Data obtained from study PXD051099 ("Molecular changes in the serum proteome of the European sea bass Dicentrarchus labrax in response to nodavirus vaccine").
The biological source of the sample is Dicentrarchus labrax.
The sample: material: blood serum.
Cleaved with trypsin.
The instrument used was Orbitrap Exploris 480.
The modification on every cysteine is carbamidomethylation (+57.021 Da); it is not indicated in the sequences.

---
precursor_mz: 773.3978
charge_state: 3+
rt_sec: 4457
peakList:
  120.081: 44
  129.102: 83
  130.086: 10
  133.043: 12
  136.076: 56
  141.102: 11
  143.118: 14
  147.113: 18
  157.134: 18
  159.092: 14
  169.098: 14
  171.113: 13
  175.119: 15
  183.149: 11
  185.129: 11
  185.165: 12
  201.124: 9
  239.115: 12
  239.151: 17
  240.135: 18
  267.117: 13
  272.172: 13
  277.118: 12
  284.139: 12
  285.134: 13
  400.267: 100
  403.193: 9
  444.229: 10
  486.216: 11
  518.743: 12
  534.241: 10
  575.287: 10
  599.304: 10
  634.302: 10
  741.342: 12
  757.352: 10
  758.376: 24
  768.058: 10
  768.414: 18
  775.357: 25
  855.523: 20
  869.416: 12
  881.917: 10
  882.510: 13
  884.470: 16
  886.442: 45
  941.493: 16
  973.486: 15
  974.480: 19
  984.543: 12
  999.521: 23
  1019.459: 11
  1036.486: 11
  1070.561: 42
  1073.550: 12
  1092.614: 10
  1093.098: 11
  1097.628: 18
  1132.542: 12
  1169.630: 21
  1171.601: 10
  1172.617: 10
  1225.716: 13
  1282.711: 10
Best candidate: QKMYPWMALVAIQNEDPRK (0.99)
Modified residues: none
Theoretical neutral mass: 2317.1711 Da
Backbone bonds with an ion: 9 of 18
Species: Dicentrarchus labrax
Order not fixed by the main ion series: Q1-Y4, P5-A8, N14-D16, P17-R18
Peaks accounted for: b2-H2O++ (120.081), y1-H2O (129.102), y1-NH3 (130.086), imm(Y) (136.076), int(VA-CO) (143.118), y1 (147.113), int(AL-CO) (157.134), imm(W) (159.092), int(VA) (171.113), int(AL) (185.129), b2-H2O (239.151), b2-NH3 (240.135), int(PW) (284.139), y3 (400.267), int(PWMA) (486.216), b8++ (518.743), b4-NH3 (534.241), b9++ (575.287), int(PWMAL) (599.304), y6-NH3 (741.342), y6 (758.376), y7-NH3 (869.416), y15++ (884.470), y7 (886.442), y8 (999.521), b8-NH3 (1019.459), b8 (1036.486), y9 (1070.561), b9-NH3 (1132.542), y10 (1169.630), y11 (1282.711)